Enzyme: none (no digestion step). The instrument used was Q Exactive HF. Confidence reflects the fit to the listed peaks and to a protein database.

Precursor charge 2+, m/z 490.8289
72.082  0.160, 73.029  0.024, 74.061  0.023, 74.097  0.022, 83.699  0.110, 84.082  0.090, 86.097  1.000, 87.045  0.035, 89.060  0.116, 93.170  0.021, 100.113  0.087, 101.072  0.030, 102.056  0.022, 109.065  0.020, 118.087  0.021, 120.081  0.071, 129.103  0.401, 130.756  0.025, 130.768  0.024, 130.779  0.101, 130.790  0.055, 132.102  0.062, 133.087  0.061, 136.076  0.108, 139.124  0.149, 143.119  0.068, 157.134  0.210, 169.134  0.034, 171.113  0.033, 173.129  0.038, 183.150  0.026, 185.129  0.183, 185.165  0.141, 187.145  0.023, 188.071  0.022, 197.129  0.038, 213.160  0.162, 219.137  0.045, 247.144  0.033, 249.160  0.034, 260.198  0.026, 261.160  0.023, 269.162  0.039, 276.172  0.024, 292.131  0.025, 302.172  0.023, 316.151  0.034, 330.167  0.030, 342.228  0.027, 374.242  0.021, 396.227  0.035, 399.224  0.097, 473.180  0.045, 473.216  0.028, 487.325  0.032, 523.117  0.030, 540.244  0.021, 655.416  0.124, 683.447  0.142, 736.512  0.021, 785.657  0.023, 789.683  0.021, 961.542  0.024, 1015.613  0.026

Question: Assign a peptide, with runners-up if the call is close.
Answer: ALIPVINKL (99%)

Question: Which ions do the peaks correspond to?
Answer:
* 72.082 = Imm-V
* 84.082 = Imm-K-NH3
* 86.097 = Imm-L/I
* 132.102 = y1
* 157.134 = a2
* 185.129 = b2
* 260.198 = y2
* 342.228 = y6^2
* 374.242 = y3
* 487.325 = y4
* 683.447 = y6

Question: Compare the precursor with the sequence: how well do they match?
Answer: Calculated m/z 490.8288 implies an error of +0.2 ppm.

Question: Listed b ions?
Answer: b2.

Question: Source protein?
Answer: Dynamin-1-like protein (DNM1L, O00429), residues 3 to 11.